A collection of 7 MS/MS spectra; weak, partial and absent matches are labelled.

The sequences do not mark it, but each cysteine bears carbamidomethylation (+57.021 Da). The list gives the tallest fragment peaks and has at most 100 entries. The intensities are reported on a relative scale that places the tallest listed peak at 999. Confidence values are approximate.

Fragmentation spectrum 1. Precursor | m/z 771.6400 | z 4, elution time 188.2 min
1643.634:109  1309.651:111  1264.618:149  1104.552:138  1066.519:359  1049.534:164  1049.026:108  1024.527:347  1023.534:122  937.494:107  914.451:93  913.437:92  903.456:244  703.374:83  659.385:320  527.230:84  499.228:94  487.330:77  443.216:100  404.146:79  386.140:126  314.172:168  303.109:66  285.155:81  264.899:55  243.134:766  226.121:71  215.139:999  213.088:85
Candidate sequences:
1) LEAELGNMQGLVEDFKNKYEDEINKR with an M+1 precursor [more likely than not]
2) LEAELGN[Deamidated]MQGLVEDFKNKYEDEINKR [less likely]
3) LEAELGNMQGLVEDFKN[Deamidated]KYEDEINKR [less likely]
4) LEAELGNMQ[Deamidated]GLVEDFKNKYEDEINKR [less likely]
Interpreted peaks (first sequence): a(2) = 215.139, b(2) = 243.134, LGN internal = 285.155, b(3) = 314.172, b(4) = 443.216, y(5) = 659.385, y(7) = 903.456, y(14)^2+ = 914.451, y(8) = 1066.519, y(18)-NH3^2+ = 1104.552

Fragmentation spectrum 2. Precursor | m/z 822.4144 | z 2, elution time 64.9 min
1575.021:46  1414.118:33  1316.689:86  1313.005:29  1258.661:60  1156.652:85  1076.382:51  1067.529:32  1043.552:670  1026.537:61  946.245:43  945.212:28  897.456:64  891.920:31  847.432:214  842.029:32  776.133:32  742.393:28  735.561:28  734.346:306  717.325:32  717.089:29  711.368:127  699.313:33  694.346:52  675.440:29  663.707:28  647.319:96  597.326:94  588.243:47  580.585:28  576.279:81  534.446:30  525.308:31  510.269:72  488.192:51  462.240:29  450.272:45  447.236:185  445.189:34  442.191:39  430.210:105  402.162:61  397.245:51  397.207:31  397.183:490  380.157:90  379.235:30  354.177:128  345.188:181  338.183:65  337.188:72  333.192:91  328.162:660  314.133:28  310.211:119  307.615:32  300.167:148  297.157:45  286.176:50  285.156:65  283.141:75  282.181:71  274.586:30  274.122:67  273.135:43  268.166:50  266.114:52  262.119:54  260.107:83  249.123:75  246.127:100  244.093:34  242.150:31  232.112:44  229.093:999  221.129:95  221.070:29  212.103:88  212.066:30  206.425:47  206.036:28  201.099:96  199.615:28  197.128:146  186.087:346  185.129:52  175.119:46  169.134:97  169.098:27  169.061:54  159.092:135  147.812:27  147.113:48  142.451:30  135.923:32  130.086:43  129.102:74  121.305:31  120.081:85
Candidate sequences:
1) [Carbamyl]-GQVCLPVISAENWK [almost certain]
Interpreted peaks: y(1)-H2O = 129.102, y(1)-NH3 = 130.086, y(1) = 147.113, immonium W = 159.092, PV-CO internal = 169.134, PV internal = 197.128, a(2) = 201.099, b(2)-NH3 = 212.066, b(2) = 229.093, VC-CO internal = 232.112, EN internal = 244.093, CL-CO internal = 246.127, VC internal = 260.107, CL internal = 274.122, a(3) = 300.167, LPV internal = 310.211, b(3) = 328.162, y(2) = 333.192, PVIS internal = 397.245, SAEN internal = 402.162, y(3)-NH3 = 430.210, y(3) = 447.236, b(4) = 488.192, y(4) = 576.279, PVISAE internal = 597.326, y(5) = 647.319, y(6)-NH3 = 717.325, y(6) = 734.346, y(7) = 847.432, y(9) = 1043.552

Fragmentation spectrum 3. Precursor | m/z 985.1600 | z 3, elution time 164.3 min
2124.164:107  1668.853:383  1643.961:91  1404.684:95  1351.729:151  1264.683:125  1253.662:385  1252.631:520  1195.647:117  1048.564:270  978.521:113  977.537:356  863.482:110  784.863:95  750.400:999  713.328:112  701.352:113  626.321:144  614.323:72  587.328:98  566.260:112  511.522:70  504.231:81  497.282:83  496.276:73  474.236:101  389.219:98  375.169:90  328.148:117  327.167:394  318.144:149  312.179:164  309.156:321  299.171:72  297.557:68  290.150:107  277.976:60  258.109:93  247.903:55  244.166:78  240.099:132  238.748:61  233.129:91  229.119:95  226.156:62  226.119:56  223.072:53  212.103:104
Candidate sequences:
1) Q[Deamidated]QPTQFINPETPGYVGFANLPNQVHR [more likely than not]
2) QQ[Deamidated]PTQFINPETPGYVGFANLPNQVHR [less likely]
The fragments leave the site open.
Interpreted peaks (first sequence): NP internal = 212.103, QP internal = 226.119, b(2)-H2O = 240.099, b(2) = 258.109, ANL internal = 299.171, y(2) = 312.179, PGY internal = 318.144, a(3) = 327.167, PET internal = 328.148, QFI internal = 389.219, PTQF internal = 474.236, b(5)-H2O = 566.260, b(6)-H2O = 713.328, y(6) = 750.400, y(7) = 863.482, y(8) = 977.537, y(9) = 1048.564, y(10) = 1195.647, y(11) = 1252.631, y(12) = 1351.729, y(15) = 1668.853

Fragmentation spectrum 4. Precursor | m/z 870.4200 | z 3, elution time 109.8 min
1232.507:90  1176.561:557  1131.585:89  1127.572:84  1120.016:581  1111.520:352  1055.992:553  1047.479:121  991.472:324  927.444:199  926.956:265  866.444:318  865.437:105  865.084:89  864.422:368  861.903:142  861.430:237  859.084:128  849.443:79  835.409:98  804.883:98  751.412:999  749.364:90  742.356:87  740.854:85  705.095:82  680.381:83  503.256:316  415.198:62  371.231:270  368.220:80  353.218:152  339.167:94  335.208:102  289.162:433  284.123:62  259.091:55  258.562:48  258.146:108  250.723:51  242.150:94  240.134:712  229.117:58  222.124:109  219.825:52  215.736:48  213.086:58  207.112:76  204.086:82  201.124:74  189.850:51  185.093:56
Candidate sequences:
1) EKLQEEMLQREEAEN[Deamidated]TLQSFR [almost certain]
Interpreted peaks: b(2)-H2O = 240.134, LQ internal = 242.150, b(2) = 258.146, EE internal = 259.091, b(3)-H2O = 353.218, b(3) = 371.231, REE internal = 415.198, y(12)^2+ = 740.854, y(6) = 751.412, y(13)^2+ = 804.883, y(14)^2+ = 861.430, prec-H2O^3+ = 864.422, y(7) = 866.444, y(15)^2+ = 926.956, y(16)^2+ = 991.472, y(17)-NH3^2+ = 1047.479, y(17)^2+ = 1055.992, y(18)-NH3^2+ = 1111.520, y(18)^2+ = 1120.016, y(19)^2+ = 1176.561

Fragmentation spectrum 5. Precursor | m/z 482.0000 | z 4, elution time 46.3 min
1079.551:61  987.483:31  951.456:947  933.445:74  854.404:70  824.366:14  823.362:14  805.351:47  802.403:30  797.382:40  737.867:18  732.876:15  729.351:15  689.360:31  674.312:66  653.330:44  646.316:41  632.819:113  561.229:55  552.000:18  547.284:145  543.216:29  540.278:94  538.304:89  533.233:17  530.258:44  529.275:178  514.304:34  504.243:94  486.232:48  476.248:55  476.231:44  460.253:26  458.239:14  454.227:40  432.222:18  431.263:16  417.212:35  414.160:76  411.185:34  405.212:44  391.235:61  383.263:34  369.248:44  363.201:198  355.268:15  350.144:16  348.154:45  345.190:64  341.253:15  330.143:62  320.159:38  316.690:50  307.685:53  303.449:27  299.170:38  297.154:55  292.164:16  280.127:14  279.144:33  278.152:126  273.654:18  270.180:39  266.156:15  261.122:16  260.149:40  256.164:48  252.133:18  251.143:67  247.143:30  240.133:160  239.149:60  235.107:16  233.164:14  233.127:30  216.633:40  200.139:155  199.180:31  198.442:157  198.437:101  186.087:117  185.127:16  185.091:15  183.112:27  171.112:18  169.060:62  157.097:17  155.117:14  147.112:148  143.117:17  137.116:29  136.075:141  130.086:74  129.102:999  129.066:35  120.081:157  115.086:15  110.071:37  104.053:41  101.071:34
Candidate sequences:
1) AKYPSLGQKPGGSDFLMK with an M+1 precursor [highly likely]
Interpreted peaks: immonium Q = 101.071, immonium M = 104.053, immonium F = 120.081, y(1)-H2O = 129.102, y(1)-NH3 = 130.086, immonium Y = 136.075, LG-CO internal = 143.117, y(1) = 147.112, PS-CO internal = 157.097, LG internal = 171.112, b(2)-NH3 = 183.112, PS internal = 185.091, GQ internal = 186.087, b(2) = 200.139, y(2)-NH3 = 261.122, y(2) = 278.152, KY internal = 292.164, LGQ internal = 299.170, YPS-H2O internal = 330.143, b(3)-H2O = 345.190, YPS internal = 348.154, b(3) = 363.201, y(3) = 391.235, PGGSD internal = 414.160, b(4) = 460.253, y(9)^2+ = 476.231, KYPS internal = 476.248, b(5)-H2O = 529.275, b(5)-NH3 = 530.258, y(4) = 538.304, y(10)^2+ = 540.278, b(5) = 547.284, PGGSDF internal = 561.229, y(12)^2+ = 632.819, y(5) = 653.330, y(13)^2+ = 689.360, y(14)^2+ = 732.876, y(7) = 797.382, y(8) = 854.404, y(9)-H2O = 933.445, y(9) = 951.456, y(10) = 1079.551

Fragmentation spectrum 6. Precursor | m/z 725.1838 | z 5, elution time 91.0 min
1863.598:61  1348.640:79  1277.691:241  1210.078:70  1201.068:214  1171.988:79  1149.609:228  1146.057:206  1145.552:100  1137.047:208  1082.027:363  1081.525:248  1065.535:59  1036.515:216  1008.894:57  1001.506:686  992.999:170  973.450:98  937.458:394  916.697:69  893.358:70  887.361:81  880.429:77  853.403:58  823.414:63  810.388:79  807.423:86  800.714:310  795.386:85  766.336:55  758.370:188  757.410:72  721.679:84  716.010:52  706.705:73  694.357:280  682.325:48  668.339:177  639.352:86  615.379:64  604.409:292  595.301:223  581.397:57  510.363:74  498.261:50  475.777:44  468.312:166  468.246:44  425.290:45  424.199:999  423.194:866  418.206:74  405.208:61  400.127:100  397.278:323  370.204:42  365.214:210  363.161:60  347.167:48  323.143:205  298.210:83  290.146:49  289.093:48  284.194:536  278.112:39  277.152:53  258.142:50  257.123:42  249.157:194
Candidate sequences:
1) ALVLIAFAQYLQQCPFEDHVKLVNEVTEFAK with an M+1 precursor [highly likely]
Interpreted peaks: b(3) = 284.194, AFA internal = 290.146, LIA internal = 298.210, FAQ internal = 347.167, AQY internal = 363.161, y(3) = 365.214, LQQ internal = 370.204, b(4) = 397.278, QYL internal = 405.208, AFAQ internal = 418.206, b(5) = 510.363, b(6) = 581.397, y(5) = 595.301, y(11)^2+ = 639.352, y(28)^5+ = 668.339, y(13)^2+ = 757.410, y(7) = 823.414, y(8) = 937.458, y(17)-NH3^2+ = 992.999, y(17)^2+ = 1001.506, y(9) = 1036.515, y(18)^2+ = 1081.525, y(18)^2+ iso1 = 1082.027, y(19)-NH3^2+ = 1137.047, y(19)^2+ = 1145.552, y(19)^2+ iso1 = 1146.057, y(10) = 1149.609, y(20)-NH3^2+ = 1201.068, y(11) = 1277.691

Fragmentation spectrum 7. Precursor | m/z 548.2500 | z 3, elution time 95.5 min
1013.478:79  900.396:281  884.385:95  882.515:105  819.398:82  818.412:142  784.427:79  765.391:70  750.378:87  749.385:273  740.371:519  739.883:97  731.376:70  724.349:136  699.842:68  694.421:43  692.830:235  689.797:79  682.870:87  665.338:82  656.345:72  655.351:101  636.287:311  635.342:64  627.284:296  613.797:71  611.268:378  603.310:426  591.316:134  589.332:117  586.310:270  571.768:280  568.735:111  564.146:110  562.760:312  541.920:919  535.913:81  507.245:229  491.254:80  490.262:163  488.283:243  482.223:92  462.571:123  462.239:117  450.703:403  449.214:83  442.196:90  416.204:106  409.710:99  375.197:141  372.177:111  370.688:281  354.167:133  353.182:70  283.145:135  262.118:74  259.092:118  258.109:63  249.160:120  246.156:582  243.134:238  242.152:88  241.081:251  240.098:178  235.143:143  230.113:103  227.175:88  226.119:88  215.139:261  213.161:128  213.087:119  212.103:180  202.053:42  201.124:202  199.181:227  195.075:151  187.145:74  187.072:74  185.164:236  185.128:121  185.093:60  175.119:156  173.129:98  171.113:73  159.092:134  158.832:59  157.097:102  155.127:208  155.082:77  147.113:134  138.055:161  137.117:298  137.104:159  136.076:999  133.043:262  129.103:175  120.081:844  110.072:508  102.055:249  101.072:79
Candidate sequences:
1) QELEEICHDLEAR with an M+1 precursor [highly likely]
2) Q[Deamidated]ELEEICHDLEAR [less likely]
Either deamidation, or the instrument picked a heavier isotope.
Interpreted peaks (first sequence): a(1) = 101.072, immonium E = 102.055, immonium H = 110.072, immonium C(cam) = 133.043, y(1) = 175.119, EL-CO internal = 215.139, a(2) = 230.113, b(2)-H2O = 240.098, b(2)-NH3 = 241.081, EL internal = 243.134, y(2) = 246.156, b(2) = 258.109, EE internal = 259.092, b(3)-H2O = 353.182, b(3)-NH3 = 354.167, y(6)^2+ = 370.688, ELE internal = 372.177, y(3) = 375.197, y(7)^2+ = 450.703, b(4)-H2O = 482.223, y(4) = 488.283, y(8)^2+ = 507.245, prec-H2O^3+ = 541.920, y(9)-H2O^2+ = 562.760, b(9)-H2O^2+ = 568.735, y(9)^2+ = 571.768, y(5) = 603.310, b(5)-H2O = 611.268, y(10)-H2O^2+ = 627.284, y(10)^2+ = 636.287, b(11)-H2O^2+ = 689.797, y(11)^2+ = 692.830, b(6)-H2O = 724.349, y(6) = 740.371, b(7)-H2O = 884.385, y(7) = 900.396, y(8) = 1013.478

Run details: This sample is of Homo sapiens origin. The sample was digested using trypsin. How were the ions fragmented? By HCD.